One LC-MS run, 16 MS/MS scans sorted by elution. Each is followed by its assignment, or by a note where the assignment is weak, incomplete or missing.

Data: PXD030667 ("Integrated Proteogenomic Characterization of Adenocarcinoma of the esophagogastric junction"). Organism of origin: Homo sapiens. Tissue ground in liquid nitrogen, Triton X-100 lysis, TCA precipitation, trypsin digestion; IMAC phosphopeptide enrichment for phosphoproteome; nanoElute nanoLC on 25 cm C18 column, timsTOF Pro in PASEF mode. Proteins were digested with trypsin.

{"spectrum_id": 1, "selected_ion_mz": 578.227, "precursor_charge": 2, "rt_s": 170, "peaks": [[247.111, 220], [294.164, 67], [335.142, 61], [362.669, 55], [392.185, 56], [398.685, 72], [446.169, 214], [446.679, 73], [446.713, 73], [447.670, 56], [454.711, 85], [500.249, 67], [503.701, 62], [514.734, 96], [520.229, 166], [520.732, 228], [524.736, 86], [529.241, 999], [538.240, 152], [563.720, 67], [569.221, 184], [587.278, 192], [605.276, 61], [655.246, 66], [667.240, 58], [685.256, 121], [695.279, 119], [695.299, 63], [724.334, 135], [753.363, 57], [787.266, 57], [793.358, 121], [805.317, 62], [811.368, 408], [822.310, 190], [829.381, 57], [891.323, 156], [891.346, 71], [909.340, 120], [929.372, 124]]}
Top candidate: RHS(ph)HSHSPM - 0.95
Elemental formula: C43H67N18O16PS
Intensity explained: 62%
Cleavages seen: 6 of 8
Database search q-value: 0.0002
Cleavage: one end was not made by the enzyme
Matched peaks:
529.241	p-H3PO4^2+
811.368	b7-H3PO4
247.111	y2
446.169	b7-H2O^2+
587.278	b5-H3PO4
822.310	b6
569.221	p-H2O^2+
724.334	b6-H3PO4
685.256	b5
909.340	b7
454.711	b8-H3PO4^2+
891.346	b7-H2O
500.249	b4-H3PO4
294.164	b2
695.299	y6
503.701	b8^2+
667.240	b5-H2O
362.669	b6-H3PO4^2+

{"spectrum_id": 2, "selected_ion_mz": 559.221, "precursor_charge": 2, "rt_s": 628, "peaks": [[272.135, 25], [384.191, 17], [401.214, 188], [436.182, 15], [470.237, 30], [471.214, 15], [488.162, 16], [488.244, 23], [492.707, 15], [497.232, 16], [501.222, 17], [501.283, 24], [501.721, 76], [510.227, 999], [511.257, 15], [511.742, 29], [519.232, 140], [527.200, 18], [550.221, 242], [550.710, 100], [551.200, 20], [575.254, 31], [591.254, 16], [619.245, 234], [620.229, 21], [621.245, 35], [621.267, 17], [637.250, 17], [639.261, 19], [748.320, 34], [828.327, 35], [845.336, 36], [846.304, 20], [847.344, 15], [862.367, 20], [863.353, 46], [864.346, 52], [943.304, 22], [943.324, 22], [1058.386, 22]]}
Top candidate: RDYDS(ph)PER - 0.99
Elemental formula: C42H65N14O20P
Intensity explained: 72%
Cleavages seen: 4 of 7
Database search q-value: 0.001
Cleavage: one end was not made by the enzyme
Matched peaks:
510.227	p-H3PO4^2+
550.221	b4
619.245	b5-H3PO4
401.214	y3
550.710	p-NH3^2+
863.353	y7-H3PO4
845.336	b7-H3PO4
748.320	y6-H3PO4
470.237	y4-H3PO4
272.135	b2
943.324	b7
846.304	y6
384.191	y3-NH3

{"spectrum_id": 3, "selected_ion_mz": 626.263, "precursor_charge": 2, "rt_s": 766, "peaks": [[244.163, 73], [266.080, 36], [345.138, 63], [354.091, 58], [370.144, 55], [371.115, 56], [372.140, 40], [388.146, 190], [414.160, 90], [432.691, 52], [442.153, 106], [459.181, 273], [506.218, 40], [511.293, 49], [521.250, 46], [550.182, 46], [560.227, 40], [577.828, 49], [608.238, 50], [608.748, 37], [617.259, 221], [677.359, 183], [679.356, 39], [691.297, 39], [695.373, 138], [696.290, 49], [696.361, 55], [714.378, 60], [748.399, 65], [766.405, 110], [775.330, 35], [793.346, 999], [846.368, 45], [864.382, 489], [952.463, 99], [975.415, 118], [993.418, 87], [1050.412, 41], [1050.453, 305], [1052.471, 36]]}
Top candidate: NSGEAPSS(ph)PTPK - 0.65; else NSGEAPSSPT(ph)PK - 0.30
The fragments leave the site open.
Matched peaks, assuming the first:
793.346	y7
864.382	y8
1050.453	y10
459.181	b5
617.259	p-H2O^2+
388.146	b4
695.373	y7-H3PO4
975.415	y9-H2O
766.405	y8-H3PO4
442.153	b5-NH3
952.463	y10-H3PO4
993.418	y9
244.163	y2
345.138	int. SGEA
371.115	b4-NH3
432.691	y8^2+
511.293	y5-H3PO4
696.290	y6
846.368	y8-H2O
775.330	y7-H2O

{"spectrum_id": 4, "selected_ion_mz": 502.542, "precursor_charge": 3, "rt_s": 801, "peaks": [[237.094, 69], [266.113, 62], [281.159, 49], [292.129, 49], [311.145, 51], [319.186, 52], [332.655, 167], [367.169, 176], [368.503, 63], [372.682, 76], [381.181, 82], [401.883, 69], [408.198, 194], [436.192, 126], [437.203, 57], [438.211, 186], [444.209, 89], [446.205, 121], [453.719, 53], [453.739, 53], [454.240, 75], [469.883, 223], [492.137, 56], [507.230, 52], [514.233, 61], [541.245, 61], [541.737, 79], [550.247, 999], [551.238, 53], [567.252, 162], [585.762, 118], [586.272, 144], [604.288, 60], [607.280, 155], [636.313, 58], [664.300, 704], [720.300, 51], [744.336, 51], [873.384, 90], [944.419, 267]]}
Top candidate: AS(ph)PAPGSGHPEGPGAH - 0.90
Elemental formula: C60H89N20O24P
Intensity explained: 59%
Cleavages seen: 6 of 15
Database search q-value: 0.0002
Cleavage: one end was not made by the enzyme
Matched peaks:
550.247	y12^2+
664.300	y7
469.883	p-H3PO4^3+
438.211	y5
332.655	y7^2+
567.252	y6
607.280	b8-H3PO4
436.192	int. PGSGH
585.762	y13^2+
381.181	y4
372.682	b9-H3PO4^2+
541.245	y12-H2O^2+
514.233	b12-H3PO4^2+
744.336	b9-H3PO4

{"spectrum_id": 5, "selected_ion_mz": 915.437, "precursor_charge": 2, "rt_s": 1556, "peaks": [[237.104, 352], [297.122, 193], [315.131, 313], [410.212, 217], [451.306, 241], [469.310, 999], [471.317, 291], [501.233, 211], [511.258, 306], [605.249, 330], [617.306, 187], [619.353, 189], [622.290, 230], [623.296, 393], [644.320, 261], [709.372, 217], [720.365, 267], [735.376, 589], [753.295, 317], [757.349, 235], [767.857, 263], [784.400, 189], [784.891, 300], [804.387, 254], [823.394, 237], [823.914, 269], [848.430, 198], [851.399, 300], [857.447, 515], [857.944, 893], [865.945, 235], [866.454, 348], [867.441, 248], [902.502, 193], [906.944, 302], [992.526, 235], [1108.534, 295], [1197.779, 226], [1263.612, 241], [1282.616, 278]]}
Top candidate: LGEHGQLDGLSSS(ph)PPKK - 0.40; else ET(ph)SRNPLSRAASFASR - 0.20
Different peptides fit this precursor.
Matched peaks, assuming the first:
469.310	y4
735.376	b7
866.454	p-H3PO4^2+
906.944	p-NH3^2+
451.306	y4-H2O
1263.612	b13-H3PO4
757.349	y14-NH3^2+
622.290	b6

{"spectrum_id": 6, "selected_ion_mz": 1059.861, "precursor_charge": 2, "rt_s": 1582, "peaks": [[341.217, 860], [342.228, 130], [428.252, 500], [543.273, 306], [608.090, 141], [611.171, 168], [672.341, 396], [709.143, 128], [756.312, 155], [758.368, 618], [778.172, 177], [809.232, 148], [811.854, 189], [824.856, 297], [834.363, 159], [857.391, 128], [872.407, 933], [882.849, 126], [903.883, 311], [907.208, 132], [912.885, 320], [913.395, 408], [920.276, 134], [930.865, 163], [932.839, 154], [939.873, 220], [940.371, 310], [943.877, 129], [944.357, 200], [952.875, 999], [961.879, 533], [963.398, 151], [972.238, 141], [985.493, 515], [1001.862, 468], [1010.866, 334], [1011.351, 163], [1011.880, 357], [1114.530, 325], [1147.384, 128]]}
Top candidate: SAS(ph)S(ph)DTS(ph)EELNSQDSPPK - 0.40; else S(ph)AS(ph)SDTS(ph)EELNSQDSPPK - 0.30; else S(ph)ASS(ph)DTS(ph)EELNSQDSPPK - 0.20
The fragments leave the site open.
Matched peaks, assuming the first:
872.407	y8
341.217	y3
758.368	y7
985.493	y9
428.252	y4
1010.866	p-H3PO4^2+
1114.530	y10
543.273	y5
778.172	b7-H3PO4
611.171	b6-H3PO4
756.312	y13^2+
608.090	b5
907.208	b8-H3PO4
709.143	b6

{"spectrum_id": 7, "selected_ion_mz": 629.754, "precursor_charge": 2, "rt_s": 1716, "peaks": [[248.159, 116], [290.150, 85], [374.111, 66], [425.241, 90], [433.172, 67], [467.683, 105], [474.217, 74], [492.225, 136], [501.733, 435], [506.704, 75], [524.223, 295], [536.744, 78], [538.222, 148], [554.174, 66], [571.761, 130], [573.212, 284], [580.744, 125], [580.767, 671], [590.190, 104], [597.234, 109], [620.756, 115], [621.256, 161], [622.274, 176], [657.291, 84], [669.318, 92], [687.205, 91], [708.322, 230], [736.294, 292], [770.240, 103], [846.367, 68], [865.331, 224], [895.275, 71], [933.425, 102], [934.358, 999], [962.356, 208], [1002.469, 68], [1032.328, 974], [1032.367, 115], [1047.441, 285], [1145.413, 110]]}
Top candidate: LLS(ph)EDEEDTK - 0.99
Elemental formula: C48H80N11O26P
Intensity explained: 64%
Cleavages seen: 7 of 9
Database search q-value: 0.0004
Cleavage: one end was not made by the enzyme
Matched peaks:
934.358	y8-H3PO4
1032.328	y8
580.767	p-H3PO4^2+
524.223	y9-H3PO4^2+
736.294	y6
1047.441	y9-H3PO4
573.212	y9^2+
865.331	y7
621.256	y5
492.225	y4
248.159	y2
620.756	p-H2O^2+
1145.413	y9
467.683	y8-H3PO4^2+
425.241	b4-H3PO4
474.217	y4-H2O
433.172	y7^2+

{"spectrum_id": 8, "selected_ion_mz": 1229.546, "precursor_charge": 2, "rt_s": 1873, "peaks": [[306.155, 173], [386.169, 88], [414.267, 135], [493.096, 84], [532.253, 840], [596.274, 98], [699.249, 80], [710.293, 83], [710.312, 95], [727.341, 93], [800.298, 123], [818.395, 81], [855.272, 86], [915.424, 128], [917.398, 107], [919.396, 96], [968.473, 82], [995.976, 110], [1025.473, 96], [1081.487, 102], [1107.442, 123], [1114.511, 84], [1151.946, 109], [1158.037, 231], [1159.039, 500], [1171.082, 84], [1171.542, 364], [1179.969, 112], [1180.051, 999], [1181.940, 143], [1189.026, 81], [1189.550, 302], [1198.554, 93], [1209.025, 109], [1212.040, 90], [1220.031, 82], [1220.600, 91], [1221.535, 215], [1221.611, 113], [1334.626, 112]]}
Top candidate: ANEAGGQVGPEAPRPPETS(ph)PEMR picked at isotope +1 - 0.90
Elemental formula: C98H158N31O39PS
Intensity explained: 44%
Cleavages seen: 9 of 22
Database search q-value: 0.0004
Matched peaks:
1180.051	p-H3PO4^2+
532.253	y4
306.155	y2
915.424	y16^2+
800.298	y6
1334.626	b14
1081.487	b12
1025.473	y9-H3PO4
710.312	b8-NH3
727.341	b8
386.169	b4
1220.031	p-H2O^2+
699.249	y5

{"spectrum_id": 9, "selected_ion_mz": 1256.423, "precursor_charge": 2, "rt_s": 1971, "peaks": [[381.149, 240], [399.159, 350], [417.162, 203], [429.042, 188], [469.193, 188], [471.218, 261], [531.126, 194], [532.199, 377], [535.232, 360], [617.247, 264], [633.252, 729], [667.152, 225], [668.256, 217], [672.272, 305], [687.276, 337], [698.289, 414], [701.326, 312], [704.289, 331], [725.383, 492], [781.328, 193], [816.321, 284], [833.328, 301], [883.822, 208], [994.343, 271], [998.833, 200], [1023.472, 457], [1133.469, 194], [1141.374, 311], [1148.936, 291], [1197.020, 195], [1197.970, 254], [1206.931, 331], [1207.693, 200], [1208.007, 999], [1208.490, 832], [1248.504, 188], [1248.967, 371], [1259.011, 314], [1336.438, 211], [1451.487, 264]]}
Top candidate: ETWDTAEEDS(ph)GTDS(ph)EYDESGK picked at isotope +1 - 0.75; else ETWDTAEEDSGT(ph)DS(ph)EYDESGK picked at isotope +1 - 0.15
The fragments leave the site open.
Matched peaks, assuming the first:
633.252	b5
698.289	y6
532.199	b4
535.232	y5
399.159	b3-H2O
704.289	b6
1206.931	p-H3PO4^2+
833.328	b7
994.343	y8
1451.487	y13-H3PO4
1336.438	y12-H3PO4
417.162	int. DTAE
998.833	y18-H3PO4^2+

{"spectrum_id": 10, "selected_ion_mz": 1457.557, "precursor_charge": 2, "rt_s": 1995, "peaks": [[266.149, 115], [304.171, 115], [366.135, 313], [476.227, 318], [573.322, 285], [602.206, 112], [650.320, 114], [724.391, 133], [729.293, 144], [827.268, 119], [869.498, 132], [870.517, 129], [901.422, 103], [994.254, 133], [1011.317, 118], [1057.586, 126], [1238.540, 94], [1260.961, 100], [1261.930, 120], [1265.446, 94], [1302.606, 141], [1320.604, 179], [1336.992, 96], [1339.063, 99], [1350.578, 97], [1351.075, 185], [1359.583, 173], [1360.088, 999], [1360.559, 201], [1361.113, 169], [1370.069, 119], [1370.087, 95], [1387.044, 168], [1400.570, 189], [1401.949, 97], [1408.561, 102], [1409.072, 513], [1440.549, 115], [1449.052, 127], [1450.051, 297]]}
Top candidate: RFGDS(ph)S(ph)DS(ph)DNGFSSTGSTPAKPTVEK - 0.20; else RFGDS(ph)S(ph)DSDNGFSS(ph)TGSTPAKPTVEK - 0.10; else RFGDS(ph)S(ph)DSDNGFS(ph)STGSTPAKPTVEK - 0.10; else RFGDS(ph)S(ph)DSDNGFSSTGST(ph)PAKPTVEK - 0.05
The fragments leave the site open.
Matched peaks, assuming the first:
476.227	b4
573.322	y5
994.254	b8-H3PO4
869.498	y8
1449.052	p-NH3^2+
1057.586	y10
1261.930	b23-NH3^2+
827.268	b7-H3PO4
304.171	b2
1408.561	p-H3PO4^2+

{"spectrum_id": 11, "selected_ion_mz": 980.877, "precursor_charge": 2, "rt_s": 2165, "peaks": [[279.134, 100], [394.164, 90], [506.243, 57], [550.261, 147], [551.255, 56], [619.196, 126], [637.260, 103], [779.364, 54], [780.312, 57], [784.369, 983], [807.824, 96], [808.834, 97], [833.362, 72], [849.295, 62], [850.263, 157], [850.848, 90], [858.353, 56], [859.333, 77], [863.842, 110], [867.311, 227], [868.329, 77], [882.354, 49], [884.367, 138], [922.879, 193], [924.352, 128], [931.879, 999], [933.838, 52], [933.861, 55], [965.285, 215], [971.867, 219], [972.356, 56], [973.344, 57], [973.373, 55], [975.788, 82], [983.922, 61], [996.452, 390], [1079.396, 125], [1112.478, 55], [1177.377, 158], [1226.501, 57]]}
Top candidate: FTGS(ph)FDDDPDPHRDPY - 0.95; else FT(ph)GSFDDDPDPHRDPY - 0.05
The fragments leave the site open.
Elemental formula: C83H110N21O33P
Intensity explained: 70%
Cleavages seen: 7 of 15
Cleavage: one end was not made by the enzyme
Matched peaks, assuming the first:
931.879	p-H3PO4^2+
784.369	y6
996.452	y8
867.311	b8-H3PO4
971.867	p-H2O^2+
965.285	b8
1177.377	b10
850.263	b7
550.261	y4
1079.396	b10-H3PO4
637.260	b6-H3PO4
279.134	y2
807.824	y14-H3PO4^2+
394.164	y3
506.243	int. DPHR
1226.501	y10
972.356	p-NH3^2+
858.353	y15-H3PO4^2+

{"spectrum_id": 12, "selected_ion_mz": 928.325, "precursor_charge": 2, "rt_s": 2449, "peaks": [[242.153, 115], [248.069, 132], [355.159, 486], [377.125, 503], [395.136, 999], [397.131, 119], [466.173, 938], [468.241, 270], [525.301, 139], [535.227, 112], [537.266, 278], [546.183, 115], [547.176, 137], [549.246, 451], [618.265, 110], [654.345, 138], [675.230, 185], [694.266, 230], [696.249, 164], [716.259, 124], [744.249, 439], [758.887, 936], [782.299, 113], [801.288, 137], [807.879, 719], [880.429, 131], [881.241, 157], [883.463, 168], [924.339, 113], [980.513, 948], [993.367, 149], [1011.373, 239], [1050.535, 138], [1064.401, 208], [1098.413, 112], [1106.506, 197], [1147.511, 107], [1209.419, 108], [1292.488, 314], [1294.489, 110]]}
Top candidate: C(cam)SFAPMSDDES(ph)PTSSSA - 0.75; else C(cam)SFAPMS(ph)DDESPTSSSA - 0.10
The fragments leave the site open.
Matched peaks, assuming the first:
395.136	b3
466.173	b4
377.125	b3-H2O
549.246	y6
1292.488	y13-H3PO4
694.266	b6
1064.401	y11-H3PO4
675.230	int. PMSDDE
248.069	b2
716.259	y7
546.183	int. PMSDD
618.265	y7-H3PO4
1209.419	b11-H3PO4

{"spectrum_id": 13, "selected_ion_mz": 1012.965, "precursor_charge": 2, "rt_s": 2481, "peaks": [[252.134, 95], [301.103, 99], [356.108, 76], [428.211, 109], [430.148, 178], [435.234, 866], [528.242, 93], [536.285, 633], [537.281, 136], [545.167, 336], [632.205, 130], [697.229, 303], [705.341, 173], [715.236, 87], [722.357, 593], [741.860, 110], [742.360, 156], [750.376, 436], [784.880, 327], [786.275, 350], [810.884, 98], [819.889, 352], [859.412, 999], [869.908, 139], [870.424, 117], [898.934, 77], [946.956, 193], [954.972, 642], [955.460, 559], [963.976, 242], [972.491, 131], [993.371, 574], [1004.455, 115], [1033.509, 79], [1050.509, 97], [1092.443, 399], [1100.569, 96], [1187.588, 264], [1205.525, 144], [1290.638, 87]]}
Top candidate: LGTSS(ph)PNTSQIHWTPYR - 0.95
Elemental formula: C86H130N25O30P
Intensity explained: 55%
Cleavages seen: 8 of 16
Cleavage: one end was not made by the enzyme
Matched peaks:
859.412	y6
435.234	y3
536.285	y4
722.357	y5
955.460	b10-H3PO4
750.376	y12^2+
784.880	y13-H3PO4^2+
1187.588	y9
963.976	p-H3PO4^2+
705.341	y5-NH3
742.360	y12-NH3^2+ M+1
972.491	y7
1004.455	p-NH3^2+
741.860	y12-NH3^2+
428.211	b5-H3PO4
1100.569	y8
528.242	int. PNTSQ

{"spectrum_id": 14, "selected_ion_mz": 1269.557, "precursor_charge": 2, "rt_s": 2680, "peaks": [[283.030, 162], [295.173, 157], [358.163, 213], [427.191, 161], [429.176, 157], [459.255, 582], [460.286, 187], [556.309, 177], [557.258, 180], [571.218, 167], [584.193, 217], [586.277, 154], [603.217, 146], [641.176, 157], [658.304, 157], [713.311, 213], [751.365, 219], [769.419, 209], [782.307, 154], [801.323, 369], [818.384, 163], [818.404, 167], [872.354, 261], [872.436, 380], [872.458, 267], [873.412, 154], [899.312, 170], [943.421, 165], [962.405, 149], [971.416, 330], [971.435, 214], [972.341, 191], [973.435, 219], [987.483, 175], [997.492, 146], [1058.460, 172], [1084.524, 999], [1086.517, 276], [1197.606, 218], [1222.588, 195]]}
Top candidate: S(ph)LSDTEADAVSGQLPDPTTNPSAGK - 0.65; else SLS(ph)DTEADAVSGQLPDPTTNPSAGK - 0.15; else SLSDT(ph)EADAVSGQLPDPTTNPSAGK - 0.05
The fragments leave the site open.
Matched peaks, assuming the first:
1084.524	y11
459.255	y5
801.323	b8-H3PO4
872.458	y9
872.354	b9-H3PO4
1197.606	y12
584.193	b5
971.435	b10-H3PO4
987.483	y10
1058.460	b11-H3PO4
899.312	b8

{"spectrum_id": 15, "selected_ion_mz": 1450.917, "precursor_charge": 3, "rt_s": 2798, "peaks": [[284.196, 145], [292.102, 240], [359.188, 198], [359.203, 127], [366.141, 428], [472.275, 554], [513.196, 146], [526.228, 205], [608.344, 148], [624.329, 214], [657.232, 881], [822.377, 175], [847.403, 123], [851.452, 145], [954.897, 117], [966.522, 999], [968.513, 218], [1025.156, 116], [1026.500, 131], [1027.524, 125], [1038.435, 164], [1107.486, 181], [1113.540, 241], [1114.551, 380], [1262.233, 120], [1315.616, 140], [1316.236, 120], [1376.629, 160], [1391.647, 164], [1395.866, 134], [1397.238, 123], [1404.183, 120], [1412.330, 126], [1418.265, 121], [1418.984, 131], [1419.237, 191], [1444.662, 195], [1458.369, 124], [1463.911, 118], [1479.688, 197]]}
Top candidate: APTPVSASSEVSPES(ph)QEDS(ph)ETPAEEDSGS(ph)EQPPNSVLPDK - 0.10; else APTPVSASSEVSPES(ph)QEDSET(ph)PAEEDSGS(ph)EQPPNSVLPDK - 0.10; else APTPVSASSEVSPESQEDS(ph)ET(ph)PAEEDSGS(ph)EQPPNSVLPDK - 0.10; else APTPVSASSEVS(ph)PES(ph)QEDSETPAEEDSGS(ph)EQPPNSVLPDK - 0.05
The fragments leave the site open.
Matched peaks, assuming the first:
966.522	y9
472.275	y4
1113.540	b12
624.329	b7
359.188	y3
1038.435	y19^2+
851.452	y8-H2O
1026.500	b11
1418.265	p-H3PO4^3+

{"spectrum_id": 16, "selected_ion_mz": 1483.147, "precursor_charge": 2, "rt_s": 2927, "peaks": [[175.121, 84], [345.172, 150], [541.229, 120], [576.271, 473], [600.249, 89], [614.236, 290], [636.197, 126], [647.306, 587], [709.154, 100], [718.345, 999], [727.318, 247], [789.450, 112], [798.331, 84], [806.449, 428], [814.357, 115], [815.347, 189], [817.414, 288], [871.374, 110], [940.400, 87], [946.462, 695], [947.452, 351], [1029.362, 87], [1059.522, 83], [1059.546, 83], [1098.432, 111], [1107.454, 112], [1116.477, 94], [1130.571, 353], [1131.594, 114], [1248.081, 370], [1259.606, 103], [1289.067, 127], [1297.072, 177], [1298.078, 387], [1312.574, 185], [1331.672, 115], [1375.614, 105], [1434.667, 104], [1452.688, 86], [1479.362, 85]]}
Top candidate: VSGEPQQSGDGSLS(ph)PQAEAIEVAAGESAGR picked at isotope +1 - 0.75; else VSGEPQQSGDGS(ph)LSPQAEAIEVAAGESAGR picked at isotope +1 - 0.05
The fragments leave the site open.
Matched peaks, assuming the first:
718.345	y8
946.462	y10
647.306	y7
576.271	y6
1130.571	y12
817.414	y9
1259.606	y13
175.121	y1
1059.546	y11